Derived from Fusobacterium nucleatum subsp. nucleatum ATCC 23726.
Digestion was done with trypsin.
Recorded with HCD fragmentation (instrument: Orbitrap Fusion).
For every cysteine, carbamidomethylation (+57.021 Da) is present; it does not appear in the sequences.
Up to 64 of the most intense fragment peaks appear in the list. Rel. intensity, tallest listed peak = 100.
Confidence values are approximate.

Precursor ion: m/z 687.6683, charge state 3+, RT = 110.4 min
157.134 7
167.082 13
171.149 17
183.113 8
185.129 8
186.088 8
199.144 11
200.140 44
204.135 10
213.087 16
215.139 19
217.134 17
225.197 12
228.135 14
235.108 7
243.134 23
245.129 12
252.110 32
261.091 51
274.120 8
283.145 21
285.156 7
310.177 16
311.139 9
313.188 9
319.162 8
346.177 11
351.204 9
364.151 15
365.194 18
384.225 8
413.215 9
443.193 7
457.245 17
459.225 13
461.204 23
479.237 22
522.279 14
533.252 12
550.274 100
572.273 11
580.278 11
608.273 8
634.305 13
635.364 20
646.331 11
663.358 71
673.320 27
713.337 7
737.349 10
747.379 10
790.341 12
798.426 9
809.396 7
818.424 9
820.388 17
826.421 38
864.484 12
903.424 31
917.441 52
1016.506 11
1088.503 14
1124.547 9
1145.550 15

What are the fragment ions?
310.177 y2, 457.245 y3, 572.273 y4, 673.320 y5, 820.388 y6, 917.441 y7, 459.225 y7++, 1088.503 y9, 252.110 b2, 365.194 b3, 479.237 b4, 550.274 b5, 663.358 b6, 826.421 b7, 533.252 b5-NH3, 646.331 b6-NH3, 809.396 b7-NH3, 522.279 a5, 635.364 a6, 798.426 a7, 157.134 int. AI-CO, 185.129 int. AI, 186.088 int. NA, 200.140 int. NI-CO, 217.134 int. PF-CO, 228.135 int. NI, 245.129 int. PF, 283.145 int. YF-CO, 311.139 int. YF, 346.177 int. PFT, 364.151 int. FTD, 413.215 int. NINA, 461.204 int. PFTD, 608.273 int. PFTDF

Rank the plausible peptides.
HNINAIYFGNPFTDFYK
Match confidence: very high

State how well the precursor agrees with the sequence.
We calculate m/z 687.6670, so the error is +1.9 ppm.

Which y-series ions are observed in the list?
y2, y3, y4, y5, y6, y7 and y9.

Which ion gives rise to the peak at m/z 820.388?
Peak at m/z 820.388, assigned y6: the last 6 residues (FTDFYK), charge 1+.